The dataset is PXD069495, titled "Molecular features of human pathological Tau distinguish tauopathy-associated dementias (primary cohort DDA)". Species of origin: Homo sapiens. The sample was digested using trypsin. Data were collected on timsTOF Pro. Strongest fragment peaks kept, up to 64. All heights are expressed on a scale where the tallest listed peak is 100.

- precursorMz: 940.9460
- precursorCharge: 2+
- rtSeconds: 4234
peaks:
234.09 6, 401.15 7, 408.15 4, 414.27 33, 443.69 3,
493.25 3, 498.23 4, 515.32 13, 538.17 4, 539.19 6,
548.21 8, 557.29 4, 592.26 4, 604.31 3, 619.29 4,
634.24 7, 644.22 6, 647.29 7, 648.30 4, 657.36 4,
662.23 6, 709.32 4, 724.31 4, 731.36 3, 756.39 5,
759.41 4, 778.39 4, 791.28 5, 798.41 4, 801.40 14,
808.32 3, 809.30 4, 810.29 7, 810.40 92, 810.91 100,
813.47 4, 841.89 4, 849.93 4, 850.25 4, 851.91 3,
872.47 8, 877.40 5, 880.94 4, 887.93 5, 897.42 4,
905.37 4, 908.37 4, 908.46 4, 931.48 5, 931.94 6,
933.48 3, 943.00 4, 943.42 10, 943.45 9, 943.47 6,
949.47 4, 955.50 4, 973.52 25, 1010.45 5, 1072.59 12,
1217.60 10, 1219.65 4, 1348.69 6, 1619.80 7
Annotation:
414.27,y4
515.32,y5
872.47,y8
973.52,y9
1072.59,y10
1219.65,y11
1348.69,y12
1619.80,y14
810.40,y14 2+
897.42,y15 2+
662.23,b5
809.30,b6
908.37,b7
955.50,y9-H2O
801.40,y14-H2O 2+
644.22,b5-H2O
791.28,b6-H2O
234.09,a2
931.94,parent-H2O 2+
401.15,internal PC[+71.0371]E
647.29,internal PC[+71.0371]EFV
810.91,y14 2+ M+1
Candidates: {"SC[+71.0371]PC[+71.0371]EFVTEDLTPGLK": 0.99}
Elemental formula: C81H129N19O28S2 | Calculated monoisotopic mass: 1879.8696 Da | Matched intensity: 65% | Bond coverage: 9 of 15 | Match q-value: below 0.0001 | From protein: Potassium voltage-gated channel subfamily KQT member 2 (KCNQ2, O43526) | Taxon: Homo sapiens | Residues the ladder does not order: P3-C4, E9-L11, P13-K16